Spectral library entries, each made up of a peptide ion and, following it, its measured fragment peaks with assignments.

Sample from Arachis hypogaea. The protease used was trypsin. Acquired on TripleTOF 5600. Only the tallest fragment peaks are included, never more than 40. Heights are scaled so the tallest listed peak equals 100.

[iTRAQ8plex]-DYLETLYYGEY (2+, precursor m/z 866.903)
136.07	100	?
143.10	12	?
163.10	16	?
182.08	19	y1
187.07	14	?
201.18	23	?
219.19	23	?
221.09	23	?
247.12	16	?
259.09	14	?
293.11	30	y2-H2O
299.14	12	?
305.21	16	whole tag
344.19	13	?
350.14	21	y3-H2O
420.23	26	b1
420.25	16	?
451.32	33	?
531.20	14	y4
696.39	36	b3
720.49	14	?
825.41	44	b4
825.46	12	?
908.46	35	?
908.47	15	b5-H2O
908.48	12	?
908.51	14	?
926.47	45	b5
926.50	17	?
930.49	14	?
1011.55	16	?
1021.54	23	b6-H2O
1039.54	26	?
1039.58	27	b6
1040.56	28	?
1202.63	37	b7
1202.70	13	?
1203.58	12	?
1365.68	14	b8
1734.00	17	?
Estimated confidence: 0.99

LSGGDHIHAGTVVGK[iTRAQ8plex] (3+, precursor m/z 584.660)
110.07	71	imm H
139.09	16	?
143.10	16	?
145.10	16	?
149.11	16	?
163.11	17	?
173.13	33	a2
201.18	78	?
203.18	21	?
205.19	38	?
219.19	37	?
221.19	26	?
223.20	24	?
286.15	16	?
323.22	31	?
339.14	19	?
367.15	16	?
426.17	17	?
436.16	15	?
451.31	22	?
451.33	22	y1
454.17	28	?
458.21	24	?
480.21	24	?
508.32	24	?
508.34	100	y2
567.24	30	b6
567.27	22	?
607.38	17	?
607.41	47	y3
676.32	16	?
680.34	21	b7
704.32	20	?
828.39	19	?
888.43	17	b9
945.46	16	b10
1028.48	40	b11-H2O
1046.51	18	b11
1072.66	16	y8
1638.91	20	y14
Estimated confidence: 0.99

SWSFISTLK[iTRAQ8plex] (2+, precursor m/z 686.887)
130.06	17	?
132.08	12	?
136.07	7	?
143.10	6	?
145.11	5	?
159.09	12	imm W
187.09	14	?
201.12	5	IS internal
201.18	19	?
203.18	8	?
207.11	11	?
219.19	19	?
221.19	8	?
226.08	10	?
233.13	4	?
233.17	7	?
235.11	14	SF internal
244.09	11	?
246.12	39	a2
274.12	50	b2
305.21	9	whole tag
343.14	36	b3-H2O
348.20	5	?
361.15	18	b3
451.32	64	y1
462.22	10	?
490.21	20	b4-H2O
525.30	5	?
564.40	26	y2
593.30	5	?
665.43	9	?
665.46	26	y3
752.49	100	y4
865.56	25	y5
865.59	13	?
1012.61	6	?
1012.65	7	y6
1099.64	5	?
1099.68	14	y7
1099.71	10	?
Estimated confidence: 0.99